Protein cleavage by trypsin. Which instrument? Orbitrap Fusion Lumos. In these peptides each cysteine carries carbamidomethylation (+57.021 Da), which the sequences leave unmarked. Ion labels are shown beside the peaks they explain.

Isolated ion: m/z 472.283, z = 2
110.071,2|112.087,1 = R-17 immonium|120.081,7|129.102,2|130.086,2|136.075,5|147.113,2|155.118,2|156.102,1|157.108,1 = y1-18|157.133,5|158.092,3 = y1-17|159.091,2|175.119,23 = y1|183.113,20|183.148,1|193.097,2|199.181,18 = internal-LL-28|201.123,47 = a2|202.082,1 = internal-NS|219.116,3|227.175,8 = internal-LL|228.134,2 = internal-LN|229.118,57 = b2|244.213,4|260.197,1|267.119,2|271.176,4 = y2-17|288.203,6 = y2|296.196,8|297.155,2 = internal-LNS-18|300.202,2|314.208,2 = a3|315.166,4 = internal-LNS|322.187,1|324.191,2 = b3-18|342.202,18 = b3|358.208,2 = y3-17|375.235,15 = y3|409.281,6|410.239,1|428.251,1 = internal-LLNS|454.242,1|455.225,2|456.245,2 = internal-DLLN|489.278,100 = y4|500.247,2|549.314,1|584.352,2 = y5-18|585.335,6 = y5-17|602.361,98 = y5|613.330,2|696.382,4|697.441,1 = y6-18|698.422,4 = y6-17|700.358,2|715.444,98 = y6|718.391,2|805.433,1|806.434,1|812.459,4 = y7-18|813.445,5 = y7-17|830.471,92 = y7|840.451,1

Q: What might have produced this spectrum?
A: LDLLNSLR
Reliability: confident

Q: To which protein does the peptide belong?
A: VWFA domain-containing protein (EHI_001100, C4M1J0), residues 206 to 213.

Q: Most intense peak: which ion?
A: m/z 489.278 is labelled y4, which refers to the last 4 residues (NSLR), charge 1+.

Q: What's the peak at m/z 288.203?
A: The peak at m/z 288.203 is the ion y2, which here means the last 2 residues (LR), charge 1+.

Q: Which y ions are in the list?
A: y1, y2, y3, y4, y5, y6 and y7.